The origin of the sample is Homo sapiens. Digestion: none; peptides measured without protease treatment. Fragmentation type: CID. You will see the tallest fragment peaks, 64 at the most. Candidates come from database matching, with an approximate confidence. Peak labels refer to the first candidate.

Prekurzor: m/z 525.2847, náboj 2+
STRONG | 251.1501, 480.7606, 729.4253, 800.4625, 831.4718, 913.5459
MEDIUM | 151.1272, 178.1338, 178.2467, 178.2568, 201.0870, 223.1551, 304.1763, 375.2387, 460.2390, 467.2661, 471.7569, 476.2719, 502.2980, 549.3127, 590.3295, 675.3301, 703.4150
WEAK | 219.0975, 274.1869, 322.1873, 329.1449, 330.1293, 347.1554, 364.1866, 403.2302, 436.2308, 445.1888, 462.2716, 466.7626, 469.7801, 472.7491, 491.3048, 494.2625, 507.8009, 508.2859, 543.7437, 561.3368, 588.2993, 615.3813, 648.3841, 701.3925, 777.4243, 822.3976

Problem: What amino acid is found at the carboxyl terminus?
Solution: A = alanine.

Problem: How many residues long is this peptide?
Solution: Residues: 10.

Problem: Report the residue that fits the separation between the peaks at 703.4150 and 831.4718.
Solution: Here the gap is 128.0568, a match for glutamine (Q) with its residue mass of 128.0586.

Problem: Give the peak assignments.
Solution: 219.0975 y2, 347.1554 y3, 460.2390 y4, 588.2993 y6, 675.3301 y7, 822.3976 y8, 375.2387 b3, 462.2716 b4, 590.3295 b6, 703.4150 b7, 831.4718 b8, 480.7606 b9++, 201.0870 y2-H2O, 329.1449 y3-H2O, 330.1293 y3-NH3, 471.7569 b9-H2O++

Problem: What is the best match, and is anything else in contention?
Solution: KVFSGALQEA (99%)
Probably co-isolated: HLANIVERV, 2+, precursor 525.81. Ions: 251.1501 b2, 274.1869 y2, 322.1873 b3, 403.2302 y3, 436.2308 b4, 502.2980 y4, 549.3127 b5, 615.3813 y5, 648.3841 b6, 729.4253 y6, 777.4243 b7, 800.4625 y7, 913.5459 y8